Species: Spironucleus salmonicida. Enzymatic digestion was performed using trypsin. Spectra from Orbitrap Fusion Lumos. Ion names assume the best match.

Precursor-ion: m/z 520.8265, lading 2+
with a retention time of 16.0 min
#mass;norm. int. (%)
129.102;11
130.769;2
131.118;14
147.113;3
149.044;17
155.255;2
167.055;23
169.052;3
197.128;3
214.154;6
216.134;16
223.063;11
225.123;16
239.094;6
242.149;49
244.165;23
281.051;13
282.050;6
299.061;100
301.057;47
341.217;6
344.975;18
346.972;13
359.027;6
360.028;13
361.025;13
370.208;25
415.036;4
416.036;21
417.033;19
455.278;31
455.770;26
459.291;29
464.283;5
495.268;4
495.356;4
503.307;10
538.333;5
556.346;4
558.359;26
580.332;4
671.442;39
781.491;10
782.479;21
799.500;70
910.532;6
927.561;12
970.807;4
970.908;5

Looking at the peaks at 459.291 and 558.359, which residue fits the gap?
It works out to 99.068, which fits valine (V) (residue mass 99.068).

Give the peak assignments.
129.102 is y_1-H2O | 147.113 is y_1 | 214.154 is a_2 | 216.134 is internal SK | 225.123 is b_2-NH3 | 242.149 is b_2 | 244.165 is y_2 | 341.217 is internal QLV | 370.208 is b_3 | 455.278 is y_8-H2O^2 | 455.770 is y_8-NH3^2 | 459.291 is y_4 | 464.283 is y_8^2 | 558.359 is y_5 | 671.442 is y_6 | 781.491 is y_7-H2O | 782.479 is y_7-NH3 | 799.500 is y_7 | 910.532 is y_8-NH3 | 927.561 is y_8

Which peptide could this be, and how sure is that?
1. IQQLVSKPK (confidence 99%)

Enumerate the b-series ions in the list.
b2 and b3.